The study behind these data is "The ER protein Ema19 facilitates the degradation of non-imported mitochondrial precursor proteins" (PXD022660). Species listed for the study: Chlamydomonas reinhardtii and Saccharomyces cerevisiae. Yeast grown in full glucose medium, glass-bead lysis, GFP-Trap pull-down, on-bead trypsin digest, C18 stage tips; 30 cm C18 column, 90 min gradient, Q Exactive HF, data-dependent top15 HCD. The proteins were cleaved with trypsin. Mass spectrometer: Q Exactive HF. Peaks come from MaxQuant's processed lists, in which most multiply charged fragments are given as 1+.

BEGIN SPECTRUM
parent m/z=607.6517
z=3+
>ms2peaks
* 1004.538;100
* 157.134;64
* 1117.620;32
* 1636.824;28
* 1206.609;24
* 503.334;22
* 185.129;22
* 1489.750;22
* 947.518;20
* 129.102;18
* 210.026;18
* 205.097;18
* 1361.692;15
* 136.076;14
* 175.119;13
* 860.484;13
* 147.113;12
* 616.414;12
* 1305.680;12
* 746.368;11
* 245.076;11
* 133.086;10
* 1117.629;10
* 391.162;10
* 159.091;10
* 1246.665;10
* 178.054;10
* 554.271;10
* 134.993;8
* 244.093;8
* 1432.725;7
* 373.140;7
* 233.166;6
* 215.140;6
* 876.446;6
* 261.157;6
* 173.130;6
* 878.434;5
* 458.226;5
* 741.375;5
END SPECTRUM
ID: ALFGADELGSDEISIRK
Estimated probability: 99%
Alternatives: none
Modified residues: none | Molecular formula: C79H129N21O28 | Precursor error: +0.9 ppm | Matched intensity: 69% | Backbone bonds with an ion: 12 of 16 | Protein match: Inositol hexakisphosphate and diphosphoinositol-pentakisphosphate kinase (VIP1, Q06685) | Protein positions: 699-715 | Species: Saccharomyces cerevisiae | Stretches of unproven order: A1-L2, D11-E12, S14-R16
Assignments:
- 1004.538: y9
- 157.134: a2
- 1117.620: y10
- 1636.824: y15
- 503.334: y4
- 185.129: b2
- 1489.750: y14
- 947.518: y8
- 129.102: y1-18
- 205.097: FG internal
- 1361.692: y12
- 860.484: y7
- 147.113: y1
- 616.414: y5
- 245.076: DE internal
- 391.162: FGAD internal
- 1246.665: y11
- 244.093: GAD internal
- 1432.725: y13